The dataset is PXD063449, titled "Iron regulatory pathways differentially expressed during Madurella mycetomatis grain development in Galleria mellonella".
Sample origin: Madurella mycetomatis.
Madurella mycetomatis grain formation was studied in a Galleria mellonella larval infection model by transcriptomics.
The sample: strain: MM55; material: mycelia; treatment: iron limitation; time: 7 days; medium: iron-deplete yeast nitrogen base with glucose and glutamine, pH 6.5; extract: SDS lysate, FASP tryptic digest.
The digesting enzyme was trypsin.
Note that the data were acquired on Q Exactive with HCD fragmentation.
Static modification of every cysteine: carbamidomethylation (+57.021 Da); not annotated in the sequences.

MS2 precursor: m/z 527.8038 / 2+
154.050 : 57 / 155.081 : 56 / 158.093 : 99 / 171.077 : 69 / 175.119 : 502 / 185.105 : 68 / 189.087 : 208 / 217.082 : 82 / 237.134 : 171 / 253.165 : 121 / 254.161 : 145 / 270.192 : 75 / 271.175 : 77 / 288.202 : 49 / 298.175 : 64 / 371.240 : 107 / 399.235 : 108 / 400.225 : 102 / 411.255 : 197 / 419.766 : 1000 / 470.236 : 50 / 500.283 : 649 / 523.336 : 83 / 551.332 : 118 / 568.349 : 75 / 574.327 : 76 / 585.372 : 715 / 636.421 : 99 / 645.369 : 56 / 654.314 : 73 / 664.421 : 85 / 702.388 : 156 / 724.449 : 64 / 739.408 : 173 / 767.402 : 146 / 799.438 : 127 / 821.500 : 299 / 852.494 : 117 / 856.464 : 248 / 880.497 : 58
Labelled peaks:
mz,ion
175.119,y1 +R
288.202,y2 +I
585.372,y5 +PSI
371.240,y6 2+ +R
419.766,y7 2+ +P
217.082,b2 +SE
470.236,b4 +PR
654.314,b6 +PS
767.402,b7 +I
880.497,b8 +I
158.093,y1-NH3
270.192,y2-H2O
271.175,y2-NH3
568.349,y5-NH3
724.449,y6-NH3
821.500,y7-NH3
411.255,y7-NH3 2+
189.087,a2
739.408,a7
852.494,a8
254.161,internal-PR
298.175,internal-PSI
551.332,internal-PRPSI
Candidate: SEPRPSIIR
Posterior probability: 99%
PTMs: none | Elemental formula: C45H79N15O14 | Calculated monoisotopic mass: 1053.5931 Da | Error: -0.0 ppm | Intensity explained: 66% | Cleavages seen: 6 of 8 | Neutral mass: 1053.593 Da | Order not fixed by the main ion series: S1-E2, P5-S6